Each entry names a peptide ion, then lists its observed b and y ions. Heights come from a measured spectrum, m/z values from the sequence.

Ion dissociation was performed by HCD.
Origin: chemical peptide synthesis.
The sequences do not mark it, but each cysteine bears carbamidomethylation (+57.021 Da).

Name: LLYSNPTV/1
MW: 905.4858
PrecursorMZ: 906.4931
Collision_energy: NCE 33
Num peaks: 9
219.13 19 y2
227.18 53 b2
316.19 100 y3
390.24 15 b3
430.23 12 y4
477.27 5 b4
591.31 10 b5
680.33 4 y6
688.37 2 b6

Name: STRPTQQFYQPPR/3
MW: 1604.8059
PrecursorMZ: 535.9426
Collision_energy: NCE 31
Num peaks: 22
175.12 19 y1
185.12 10 y3++
189.09 9 b2
249.15 3 y4++
272.17 9 y2
336.18 14 b6++
345.19 16 b3
369.22 94 y3
400.21 27 b7++
473.74 22 b8++
497.28 50 y4
543.29 15 b5
555.27 4 b9++
660.35 100 y5
671.35 42 b6
709.37 6 y11++
759.89 2 y12++
799.41 53 b7
807.41 52 y6
935.47 16 y7
946.47 28 b8
1109.54 9 b9

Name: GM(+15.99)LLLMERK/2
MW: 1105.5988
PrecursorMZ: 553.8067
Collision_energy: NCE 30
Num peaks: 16
147.11 28 y1
205.06 75 b2
303.21 26 y2
318.15 59 b3
338.69 2 y5++
395.24 9 y6++
431.23 14 b4
432.26 22 y3
451.78 30 y7++
480.75 8 b8++
525.30 15 y8++
563.30 54 y4
676.38 100 y5
789.47 68 y6
902.55 59 y7
960.50 8 b8

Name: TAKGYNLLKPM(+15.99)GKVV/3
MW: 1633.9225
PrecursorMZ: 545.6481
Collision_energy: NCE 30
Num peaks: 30
118.09 28 y1
173.09 37 b2
217.15 42 y2
301.19 8 b3
318.16 9 b6++
323.68 28 y6++
358.21 10 b4
374.70 13 b7++
387.73 21 y7++
402.27 3 y4
444.27 4 y8++
495.29 4 b9++
521.27 8 b5
549.31 4 y5
557.84 17 y10++
617.34 7 b11++
635.31 33 b6
639.37 10 y11++
645.85 16 b12++
646.36 100 y6
667.88 79 y12++
709.89 81 b13++
731.93 62 y13++
748.40 38 b7
759.43 18 b14++
767.44 7 y14++
774.45 21 y7
861.48 43 b8
887.54 14 y8
989.58 11 b9